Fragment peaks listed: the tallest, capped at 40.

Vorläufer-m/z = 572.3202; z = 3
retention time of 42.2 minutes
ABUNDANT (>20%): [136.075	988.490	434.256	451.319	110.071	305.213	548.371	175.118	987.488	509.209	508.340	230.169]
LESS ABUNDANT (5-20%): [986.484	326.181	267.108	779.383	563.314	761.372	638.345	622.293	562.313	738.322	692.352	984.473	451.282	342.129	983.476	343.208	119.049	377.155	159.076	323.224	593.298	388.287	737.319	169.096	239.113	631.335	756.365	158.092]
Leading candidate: (tmtpro)-GNSESVSTTPK(tmtpro) 99%
Modifications: a TMTpro tag on the N-terminus and a TMTpro tag on K11
Elemental formula: C60[13C]14H125N15[15N]4O26
Precursor mass error: -0.4 ppm
Matched intensity: 21%
Cleavages seen: 5 of 10
Precursor neutral mass: 1713.939 Da
Stretches of unproven order: G1-S3, V6-T9
Peak assignments: 305.213 (intact tag), 451.319 (y1+), 548.371 (y2+), 563.314 (b3+), 692.352 (b4+), 761.372 (b5-H2O+), 779.383 (b5+)

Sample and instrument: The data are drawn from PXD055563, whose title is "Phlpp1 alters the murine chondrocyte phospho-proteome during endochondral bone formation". The sample derives from Mus musculus. Experimental condition: material: chondrocytes; extract: total protein (unenriched); fraction: 12. Protein digestion was performed with trypsin. MS used: Orbitrap Fusion Lumos.